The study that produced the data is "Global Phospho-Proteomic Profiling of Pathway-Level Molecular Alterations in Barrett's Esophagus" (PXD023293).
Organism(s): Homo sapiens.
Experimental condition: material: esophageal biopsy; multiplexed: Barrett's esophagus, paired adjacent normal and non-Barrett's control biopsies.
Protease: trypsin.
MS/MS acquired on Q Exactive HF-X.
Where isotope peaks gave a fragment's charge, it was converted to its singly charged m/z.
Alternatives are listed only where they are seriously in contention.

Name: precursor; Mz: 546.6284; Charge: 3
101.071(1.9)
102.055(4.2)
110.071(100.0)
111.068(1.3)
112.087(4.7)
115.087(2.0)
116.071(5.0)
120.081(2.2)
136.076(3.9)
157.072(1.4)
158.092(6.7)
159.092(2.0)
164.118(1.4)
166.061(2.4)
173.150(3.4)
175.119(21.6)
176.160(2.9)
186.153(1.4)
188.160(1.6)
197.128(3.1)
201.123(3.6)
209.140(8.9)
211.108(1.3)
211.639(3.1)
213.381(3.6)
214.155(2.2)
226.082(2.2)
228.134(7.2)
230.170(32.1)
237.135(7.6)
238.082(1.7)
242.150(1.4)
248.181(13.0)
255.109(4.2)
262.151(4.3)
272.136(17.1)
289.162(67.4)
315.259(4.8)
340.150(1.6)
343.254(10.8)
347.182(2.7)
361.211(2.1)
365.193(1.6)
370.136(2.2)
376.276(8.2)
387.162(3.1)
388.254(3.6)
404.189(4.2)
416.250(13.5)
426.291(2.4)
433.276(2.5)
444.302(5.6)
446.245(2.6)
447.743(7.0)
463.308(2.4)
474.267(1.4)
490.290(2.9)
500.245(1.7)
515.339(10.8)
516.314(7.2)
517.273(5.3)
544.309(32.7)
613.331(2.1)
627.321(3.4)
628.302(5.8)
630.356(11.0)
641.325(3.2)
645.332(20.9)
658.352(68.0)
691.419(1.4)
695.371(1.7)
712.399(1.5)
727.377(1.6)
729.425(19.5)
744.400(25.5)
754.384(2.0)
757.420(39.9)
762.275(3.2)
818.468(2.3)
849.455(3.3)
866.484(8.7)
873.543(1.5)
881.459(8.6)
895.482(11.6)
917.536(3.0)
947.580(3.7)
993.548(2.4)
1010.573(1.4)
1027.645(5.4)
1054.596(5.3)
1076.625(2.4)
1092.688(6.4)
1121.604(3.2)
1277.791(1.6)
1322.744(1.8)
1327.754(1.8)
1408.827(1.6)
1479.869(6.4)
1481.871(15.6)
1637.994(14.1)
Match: [+229.1629]-WQNVHVQIDNR (firm, 99%)
Chemical formula: C69[13C]4H113N22[15N]O20; Theoretical neutral mass: 1636.8637 Da; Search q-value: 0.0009; Protein: Dystonin (DST, Q03001); Protein positions: 1271-1281; Organism: Homo sapiens
Annotated peaks: 175.119: y_1 | 289.162: y_2 | 404.189: y_3 | 517.273: y_4 | 645.332: y_5 | 744.400: y_6 | 881.459: y_7 | 416.250: b_1 | 544.309: b_2 | 658.352: b_3 | 757.420: b_4 | 447.743: b_5(2+) | 993.548: b_6 | 1121.604: b_7 | 158.092: y_1-NH3 | 272.136: y_2-NH3 | 387.162: y_3-NH3 | 500.245: y_4-NH3 | 627.321: y_5-H2O | 628.302: y_5-NH3 | 727.377: y_6-NH3 | 641.325: b_3-NH3 | 388.254: a_1 | 516.314: a_2 | 630.356: a_3 | 729.425: a_4 | 209.140: int(VH-CO) | 214.155: int(QI-CO) | 228.134: int(VQ) | 237.135: int(VH) | 242.150: int(QI) | 365.193: int(HVQ) | 101.071: Q immonium | 110.071: H immonium | 112.087: R-NH3 immonium | 159.092: W immonium | 230.170: tag ion